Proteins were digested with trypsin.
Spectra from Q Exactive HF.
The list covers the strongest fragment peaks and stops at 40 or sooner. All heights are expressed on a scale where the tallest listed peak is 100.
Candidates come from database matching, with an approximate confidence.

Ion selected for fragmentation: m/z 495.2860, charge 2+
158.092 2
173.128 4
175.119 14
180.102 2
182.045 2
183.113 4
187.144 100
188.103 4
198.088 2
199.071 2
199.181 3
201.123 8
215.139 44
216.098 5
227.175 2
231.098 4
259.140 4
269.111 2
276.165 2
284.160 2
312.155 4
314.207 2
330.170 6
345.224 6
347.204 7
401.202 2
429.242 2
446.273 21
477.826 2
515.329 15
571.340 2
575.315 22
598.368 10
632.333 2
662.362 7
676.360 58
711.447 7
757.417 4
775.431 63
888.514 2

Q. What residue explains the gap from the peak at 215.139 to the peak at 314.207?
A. The match is valine (V): gap 99.068, residue mass 99.068.

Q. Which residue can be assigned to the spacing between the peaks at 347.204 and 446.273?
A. Observed 99.069, residue mass 99.068, matched to valine (V).

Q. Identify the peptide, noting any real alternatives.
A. TLVTEVATR - 0.99

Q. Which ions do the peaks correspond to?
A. a(2) = 187.144, y(7) = 775.431, y(6) = 676.360, b(2) = 215.139, y(5) = 575.315, y(4) = 446.273, y(1) = 175.119, int VT = 201.123, y(3) = 347.204, y(6)-NH3++ = 330.170, int VT-H2O = 183.113, y(2)-NH3 = 259.140, int VT-CO = 173.128, y(7)-H2O = 757.417, int TE = 231.098, b(3) = 314.207, y(4)-NH3 = 429.242, y(2) = 276.165, int TEVA = 401.202, y(1)-NH3 = 158.092, y(8) = 888.514

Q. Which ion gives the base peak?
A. mz=187.144; ion=a(2); description=the first 2 residues (TL), charge 1+, minus CO

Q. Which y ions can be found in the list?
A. y1, y2, y3, y4, y5, y6, y7 and y8.

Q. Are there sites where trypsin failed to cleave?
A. No, none.

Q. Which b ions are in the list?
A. b2 and b3.